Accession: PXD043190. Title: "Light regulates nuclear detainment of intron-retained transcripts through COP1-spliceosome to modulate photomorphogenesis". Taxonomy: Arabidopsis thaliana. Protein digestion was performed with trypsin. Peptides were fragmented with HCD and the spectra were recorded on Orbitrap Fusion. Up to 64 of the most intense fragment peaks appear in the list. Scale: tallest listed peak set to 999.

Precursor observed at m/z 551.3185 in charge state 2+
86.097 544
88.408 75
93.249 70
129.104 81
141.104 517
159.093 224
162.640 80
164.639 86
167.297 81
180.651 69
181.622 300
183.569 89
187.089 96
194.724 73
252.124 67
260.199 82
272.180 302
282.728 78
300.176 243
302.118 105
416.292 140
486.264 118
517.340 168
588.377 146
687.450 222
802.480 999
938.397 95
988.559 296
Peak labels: 260.20 (y2); 416.29 (y4); 517.34 (y5); 588.38 (y6); 687.45 (y7); 802.48 (y8); 988.56 (y9); 300.18 (b2); 129.10 (y1-H2O); 486.26 (y9-NH3++); 272.18 (a2); 302.12 (int. WD); 86.10 (L/I immonium); 159.09 (W immonium)
Matches:
1. IWDVATGVLK - secure
Molecular formula: C52H84N12O14
Intensity explained: 67%
Cleavages seen: 7 of 9
Stretches of unproven order: G7-V8, L9-K10